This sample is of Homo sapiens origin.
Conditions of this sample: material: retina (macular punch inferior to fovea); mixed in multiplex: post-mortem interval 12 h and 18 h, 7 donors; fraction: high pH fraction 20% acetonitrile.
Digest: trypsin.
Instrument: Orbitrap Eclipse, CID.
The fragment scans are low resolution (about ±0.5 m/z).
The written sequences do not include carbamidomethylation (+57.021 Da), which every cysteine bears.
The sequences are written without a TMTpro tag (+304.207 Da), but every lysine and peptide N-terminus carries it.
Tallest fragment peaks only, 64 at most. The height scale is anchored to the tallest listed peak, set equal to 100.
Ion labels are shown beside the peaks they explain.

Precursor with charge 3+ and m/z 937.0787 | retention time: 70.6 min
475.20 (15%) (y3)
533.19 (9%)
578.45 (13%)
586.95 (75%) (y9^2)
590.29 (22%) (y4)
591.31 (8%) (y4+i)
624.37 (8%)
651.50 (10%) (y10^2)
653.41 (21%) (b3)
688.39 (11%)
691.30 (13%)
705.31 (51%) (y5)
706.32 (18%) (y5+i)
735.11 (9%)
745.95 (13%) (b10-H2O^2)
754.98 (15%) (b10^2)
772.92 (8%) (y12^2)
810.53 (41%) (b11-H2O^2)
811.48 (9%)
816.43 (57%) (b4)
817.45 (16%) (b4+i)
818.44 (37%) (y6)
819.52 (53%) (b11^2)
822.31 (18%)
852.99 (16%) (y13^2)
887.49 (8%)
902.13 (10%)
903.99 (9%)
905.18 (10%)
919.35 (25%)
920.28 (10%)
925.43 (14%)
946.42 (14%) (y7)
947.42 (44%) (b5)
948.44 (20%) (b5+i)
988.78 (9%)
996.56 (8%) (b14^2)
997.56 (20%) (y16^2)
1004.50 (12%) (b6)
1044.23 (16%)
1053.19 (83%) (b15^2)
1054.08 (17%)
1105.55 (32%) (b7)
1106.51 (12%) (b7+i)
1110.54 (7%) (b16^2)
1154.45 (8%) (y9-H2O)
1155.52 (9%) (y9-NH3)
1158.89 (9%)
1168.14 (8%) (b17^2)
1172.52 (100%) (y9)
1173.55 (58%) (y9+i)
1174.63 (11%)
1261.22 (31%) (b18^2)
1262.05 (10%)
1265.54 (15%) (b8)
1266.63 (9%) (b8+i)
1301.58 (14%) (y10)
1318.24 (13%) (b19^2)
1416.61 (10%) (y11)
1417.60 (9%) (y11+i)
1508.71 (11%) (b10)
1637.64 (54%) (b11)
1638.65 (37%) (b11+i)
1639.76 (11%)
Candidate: NSFYMGTCQDEPEQLDDWNR [0.99]
Mods: only the fixed ones | Formula: C113[13C]7H174N30[15N]2O42S2 | Theoretical neutral mass: 2808.2080 Da | Precursor error: +2.2 ppm | Explained intensity: 81% | Backbone bonds with an ion: 16 of 19 | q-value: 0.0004 | Observed mass: 2808.214 Da | Order taken from the database: N1-F3, P12-E13